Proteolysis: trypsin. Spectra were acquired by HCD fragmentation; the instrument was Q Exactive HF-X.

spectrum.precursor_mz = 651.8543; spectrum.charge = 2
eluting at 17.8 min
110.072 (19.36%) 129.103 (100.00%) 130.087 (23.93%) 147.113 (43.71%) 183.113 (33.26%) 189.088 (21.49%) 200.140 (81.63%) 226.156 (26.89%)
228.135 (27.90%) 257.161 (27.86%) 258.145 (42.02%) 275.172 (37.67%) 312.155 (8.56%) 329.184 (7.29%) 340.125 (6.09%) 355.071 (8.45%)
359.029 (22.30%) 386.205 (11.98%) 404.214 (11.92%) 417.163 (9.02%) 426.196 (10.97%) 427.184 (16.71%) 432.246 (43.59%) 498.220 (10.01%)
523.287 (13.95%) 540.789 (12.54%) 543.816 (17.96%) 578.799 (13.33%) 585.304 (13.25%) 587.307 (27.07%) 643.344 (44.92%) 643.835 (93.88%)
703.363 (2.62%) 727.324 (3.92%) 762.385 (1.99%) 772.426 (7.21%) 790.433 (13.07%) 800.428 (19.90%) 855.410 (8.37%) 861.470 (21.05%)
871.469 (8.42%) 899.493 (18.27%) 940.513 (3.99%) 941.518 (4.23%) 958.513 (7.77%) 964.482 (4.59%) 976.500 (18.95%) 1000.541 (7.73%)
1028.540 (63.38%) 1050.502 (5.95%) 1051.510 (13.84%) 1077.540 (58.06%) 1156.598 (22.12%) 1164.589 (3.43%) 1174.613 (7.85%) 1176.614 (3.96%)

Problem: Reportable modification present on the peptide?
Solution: Modifications to report: none.

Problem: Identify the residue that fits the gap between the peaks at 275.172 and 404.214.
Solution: Observed 129.042, residue mass 129.043, matched to glutamate (E).

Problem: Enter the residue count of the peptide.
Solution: It contains 11 residues.

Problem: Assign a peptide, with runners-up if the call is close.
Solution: SEKVRAEVEQK
Assignment confidence: confident

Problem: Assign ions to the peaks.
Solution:
ion	m/z
y1-H2O	129.103
y1-NH3	130.087
y1	147.113
a2	189.088
y2-H2O	257.161
y2-NH3	258.145
y2	275.172
y3-H2O	386.205
y3	404.214
y9^2+	543.816
b10^2+	578.799
precursor-NH3^2+	643.344
y6	703.363
b7	800.428
b8	899.493
y8-H2O	940.513
y8-H2O isotope	941.518
a9	1000.541
b9	1028.540
b10	1156.598
Looks chimeric with: QVTDAETKPKST, 2+, precursor 652.84. Ions: b2 228.135, b3 329.184, y4 432.246, y7 790.433, y8 861.470, y9 976.500, y10 1077.540, y11 1176.614